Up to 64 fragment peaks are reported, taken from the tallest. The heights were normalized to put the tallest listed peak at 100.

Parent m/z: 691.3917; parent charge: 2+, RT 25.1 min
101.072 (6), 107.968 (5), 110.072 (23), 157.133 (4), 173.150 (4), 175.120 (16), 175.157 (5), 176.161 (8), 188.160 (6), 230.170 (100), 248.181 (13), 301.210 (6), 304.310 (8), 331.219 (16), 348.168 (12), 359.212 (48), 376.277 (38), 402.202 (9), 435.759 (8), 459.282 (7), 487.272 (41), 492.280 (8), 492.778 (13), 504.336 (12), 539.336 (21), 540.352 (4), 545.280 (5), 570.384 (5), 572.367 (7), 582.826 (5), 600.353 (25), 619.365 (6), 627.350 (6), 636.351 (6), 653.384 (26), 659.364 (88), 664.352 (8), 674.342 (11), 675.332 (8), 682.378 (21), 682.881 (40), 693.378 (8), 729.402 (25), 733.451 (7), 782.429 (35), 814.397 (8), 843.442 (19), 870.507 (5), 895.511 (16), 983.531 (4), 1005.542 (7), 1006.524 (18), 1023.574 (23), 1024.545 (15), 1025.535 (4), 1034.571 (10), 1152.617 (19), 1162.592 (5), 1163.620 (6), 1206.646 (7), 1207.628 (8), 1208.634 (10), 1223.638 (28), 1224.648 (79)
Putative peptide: (tmt)-EQIENYK(tmt) [99%]
Calculated monoisotopic mass: 1380.7655 Da; Error: +2.4 ppm; Intensity explained: 51%; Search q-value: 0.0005; Protein: Alpha-(1,6)-fucosyltransferase (Fut8, Q6EV76); Position in protein: 95-101; Measured neutral mass: 1380.769 Da; Order not shown by the fragments: none
Annotation:
230.170 → tag ion
359.212 → b1+
487.272 → b2+
682.881 → precursor-NH3++
376.277 → y1+
782.429 → y4+
653.384 → y3+
600.353 → b3+
729.402 → b4+
1023.574 → y6+
682.378 → precursor-H2O++
539.336 → y2+
843.442 → b5+
1006.524 → b6+
895.511 → y5+
331.219 → a1+
1005.542 → y6-H2O+
572.367 → a3+
459.282 → a2+
636.351 → y3-NH3+
101.072 → Imm-Q

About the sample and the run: The analysed material came from Rattus norvegicus. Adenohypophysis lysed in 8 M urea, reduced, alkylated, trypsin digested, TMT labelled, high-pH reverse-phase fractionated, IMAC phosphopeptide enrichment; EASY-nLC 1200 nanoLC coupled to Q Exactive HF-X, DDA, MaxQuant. Experimental condition: material: adenohypophysis; multiplexed conditions: negative control and GnRH (gonadorelin) treated. Proteolytic enzyme: trypsin. The spectra were recorded with HCD fragmentation.